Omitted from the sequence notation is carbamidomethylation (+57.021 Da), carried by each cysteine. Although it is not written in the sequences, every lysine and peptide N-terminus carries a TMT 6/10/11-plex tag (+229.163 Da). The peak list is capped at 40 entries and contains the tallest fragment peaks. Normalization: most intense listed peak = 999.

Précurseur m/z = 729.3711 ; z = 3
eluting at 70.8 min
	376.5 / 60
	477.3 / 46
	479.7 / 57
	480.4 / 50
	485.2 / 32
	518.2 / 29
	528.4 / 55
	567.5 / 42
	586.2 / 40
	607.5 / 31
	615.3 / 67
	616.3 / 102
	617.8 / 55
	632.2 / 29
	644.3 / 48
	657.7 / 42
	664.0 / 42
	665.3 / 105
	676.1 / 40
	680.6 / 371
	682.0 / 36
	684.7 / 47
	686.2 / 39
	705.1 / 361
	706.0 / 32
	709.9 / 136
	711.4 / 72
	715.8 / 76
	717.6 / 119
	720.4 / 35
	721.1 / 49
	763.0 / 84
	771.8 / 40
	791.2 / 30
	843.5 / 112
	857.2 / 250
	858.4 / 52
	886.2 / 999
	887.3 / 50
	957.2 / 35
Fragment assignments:
| m/z | ion |
|---|---|
| 477.3 | y2 +TK |
| 644.3 | y3 +S[Phospho] |
| 665.3 | y10²⁺ |
| 615.3 | b5 |
| 771.8 | b14²⁺ |
| 616.3 | y10-H3PO4²⁺ |
| 763.0 | b14-H2O²⁺ |
| 857.2 | b16-H3PO4²⁺ |
Likeliest peptide: GGGDVLEPVSSDSLS[Phospho]TK
Confidence in the match: likely, 70%
Also possible: GGGDVLEPVSSDS[Phospho]LSTK (unlikely, 10%); GGGDVLEPVSSDSLST[Phospho]K (unlikely, 5%); GGGDVLEPVSS[Phospho]DSLSTK (unlikely, 5%)
The doubt is over which residue is modified.
Organism: Homo sapiens

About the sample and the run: organism=Homo sapiens. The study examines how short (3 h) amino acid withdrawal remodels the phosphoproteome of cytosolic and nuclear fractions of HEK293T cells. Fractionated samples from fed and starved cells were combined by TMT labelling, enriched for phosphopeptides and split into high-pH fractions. Recorded for this sample: strain: HEK293T; material: cells; extract: phosphopeptide enrichment (Fe-NTA); fraction: 4. Digestion of the proteins employed trypsin. Note that the data were acquired on Orbitrap Fusion Lumos with CID fragmentation. Fragment tolerance: 0.5 m/z.